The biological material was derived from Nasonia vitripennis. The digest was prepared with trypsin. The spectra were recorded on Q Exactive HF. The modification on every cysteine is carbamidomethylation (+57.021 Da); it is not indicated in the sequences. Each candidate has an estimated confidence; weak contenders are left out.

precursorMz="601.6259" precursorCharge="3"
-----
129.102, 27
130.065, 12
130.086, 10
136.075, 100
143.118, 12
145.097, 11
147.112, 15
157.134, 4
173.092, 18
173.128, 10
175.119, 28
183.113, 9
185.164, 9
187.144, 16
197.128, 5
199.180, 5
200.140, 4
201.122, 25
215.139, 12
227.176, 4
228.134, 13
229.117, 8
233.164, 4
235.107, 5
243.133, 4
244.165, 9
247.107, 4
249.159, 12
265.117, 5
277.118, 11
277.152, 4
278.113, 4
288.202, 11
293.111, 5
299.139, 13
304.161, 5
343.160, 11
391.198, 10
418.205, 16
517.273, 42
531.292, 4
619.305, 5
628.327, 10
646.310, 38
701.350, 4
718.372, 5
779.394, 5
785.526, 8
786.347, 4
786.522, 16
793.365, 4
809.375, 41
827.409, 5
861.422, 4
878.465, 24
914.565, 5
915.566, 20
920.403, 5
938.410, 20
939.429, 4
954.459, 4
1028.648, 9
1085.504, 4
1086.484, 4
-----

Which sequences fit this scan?
LYNLDVFEYEVNER
Est. probability: 99%

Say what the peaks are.
136.075 -> Y immonium | 175.119 -> y1 | 200.140 -> int. NL-CO | 201.122 -> int. LD-CO | 228.134 -> int. NL | 229.117 -> int. LD | 249.159 -> a2 | 265.117 -> int. EY-CO | 277.118 -> int. FE | 277.152 -> b2 | 278.113 -> int. YN | 293.111 -> int. EY | 304.161 -> y2 | 343.160 -> int. NLD | 391.198 -> b3 | 418.205 -> y3 | 517.273 -> y4 | 619.305 -> b5 | 646.310 -> y5 | 701.350 -> b6-NH3 | 718.372 -> b6 | 809.375 -> y6 | 920.403 -> y7-H2O | 938.410 -> y7 | 1085.504 -> y8

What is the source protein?
Glucosidase II subunit alpha (A0A7M6URH4), residues 262 to 275.

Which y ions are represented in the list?
y1, y2, y3, y4, y5, y6, y7 and y8.